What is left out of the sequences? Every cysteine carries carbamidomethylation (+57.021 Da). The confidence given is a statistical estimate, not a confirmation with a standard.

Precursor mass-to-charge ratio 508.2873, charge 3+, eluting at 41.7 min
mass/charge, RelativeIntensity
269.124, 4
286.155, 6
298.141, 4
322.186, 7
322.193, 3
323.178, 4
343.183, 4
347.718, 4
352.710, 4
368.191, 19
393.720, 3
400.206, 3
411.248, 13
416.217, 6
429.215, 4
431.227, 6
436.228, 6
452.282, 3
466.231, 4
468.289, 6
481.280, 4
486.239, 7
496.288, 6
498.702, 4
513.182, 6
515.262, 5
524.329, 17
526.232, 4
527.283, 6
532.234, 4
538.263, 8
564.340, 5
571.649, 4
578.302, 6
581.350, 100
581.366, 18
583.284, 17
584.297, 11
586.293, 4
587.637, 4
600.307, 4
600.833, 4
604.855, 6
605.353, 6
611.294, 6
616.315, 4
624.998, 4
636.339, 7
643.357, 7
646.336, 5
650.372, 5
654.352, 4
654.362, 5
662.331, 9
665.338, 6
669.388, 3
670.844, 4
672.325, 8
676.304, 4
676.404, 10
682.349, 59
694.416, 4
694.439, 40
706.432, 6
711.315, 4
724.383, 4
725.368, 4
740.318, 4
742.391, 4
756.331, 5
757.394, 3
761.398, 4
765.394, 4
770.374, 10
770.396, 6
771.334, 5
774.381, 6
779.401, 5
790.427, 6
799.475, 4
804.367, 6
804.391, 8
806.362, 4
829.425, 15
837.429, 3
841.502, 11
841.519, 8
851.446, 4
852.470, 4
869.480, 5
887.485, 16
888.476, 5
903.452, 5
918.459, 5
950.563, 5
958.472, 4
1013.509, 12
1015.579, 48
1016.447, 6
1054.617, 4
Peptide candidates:
- DAKPGNVFLGLVHR, probability 0.99
Chemical formula: C69H111N21O18 | Precursor error: -1.0 ppm | Backbone bonds with an ion: 8 of 13 | Measured neutral mass: 1521.840 Da | Residues the ladder does not order: D1-K3, P4-G5, V12-R14
Annotation: 269.124 -> int. PGN, 298.141 -> b3-NH3, 347.718 -> y6²⁺, 368.191 -> int. PGNV, 411.248 -> y3, 515.262 -> int. PGNVF, 524.329 -> y4, 581.350 -> y5, 583.284 -> b6, 604.855 -> y11²⁺, 605.353 -> y11²⁺+i, 654.362 -> a7, 665.338 -> b7-NH3, 682.349 -> b7, 694.439 -> y6, 829.425 -> b8, 841.502 -> y7, 1054.617 -> y9

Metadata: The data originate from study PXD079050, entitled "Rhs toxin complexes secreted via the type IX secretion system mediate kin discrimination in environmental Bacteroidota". The specimen is from Chryseobacterium nematophagum. Experimental condition: material: culture supernatant (secreted proteins); time: overnight culture; extract: TCA precipitation. The proteins had been digested by trypsin. Instrument for these spectra: timsTOF HT.